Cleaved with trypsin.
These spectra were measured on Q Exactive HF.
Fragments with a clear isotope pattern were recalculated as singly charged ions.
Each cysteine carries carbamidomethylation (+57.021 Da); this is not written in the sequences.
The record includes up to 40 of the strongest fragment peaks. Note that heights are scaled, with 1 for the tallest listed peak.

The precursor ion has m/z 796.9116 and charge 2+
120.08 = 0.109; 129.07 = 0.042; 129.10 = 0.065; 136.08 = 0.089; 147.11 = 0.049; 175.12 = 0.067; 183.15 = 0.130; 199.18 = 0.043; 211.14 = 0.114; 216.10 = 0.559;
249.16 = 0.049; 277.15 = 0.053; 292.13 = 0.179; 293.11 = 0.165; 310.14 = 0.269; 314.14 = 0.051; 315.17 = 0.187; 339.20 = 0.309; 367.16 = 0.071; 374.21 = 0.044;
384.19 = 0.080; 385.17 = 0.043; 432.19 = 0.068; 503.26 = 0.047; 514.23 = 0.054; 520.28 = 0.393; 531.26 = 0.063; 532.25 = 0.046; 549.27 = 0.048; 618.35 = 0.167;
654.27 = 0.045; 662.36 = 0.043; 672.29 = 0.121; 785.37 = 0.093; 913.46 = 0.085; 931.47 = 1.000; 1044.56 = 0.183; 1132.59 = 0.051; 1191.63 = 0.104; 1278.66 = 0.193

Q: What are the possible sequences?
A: {"TNVSFIPTDGTAELK": "99%"}

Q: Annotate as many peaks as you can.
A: 147.11 = y1 | 618.35 = y6 | 931.47 = y9 | 1044.56 = y10 | 1191.63 = y11 | 1278.66 = y12 | 216.10 = b2 | 315.17 = b3 | 549.27 = b5 | 662.36 = b6 | 129.10 = y1-H2O | 913.46 = y9-H2O | 384.19 = b4-H2O | 385.17 = b4-NH3 | 531.26 = b5-H2O | 532.25 = b5-NH3 | 183.15 = int(IP-CO) | 211.14 = int(IP) | 314.14 = int(PTD) | 120.08 = imm(F)

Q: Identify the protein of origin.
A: Arginine biosynthesis bifunctional protein ArgJ, mitochondrial (SMACR_03990, A0A8S8ZZZ4), residues 398 to 412.

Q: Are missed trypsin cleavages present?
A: No missed sites.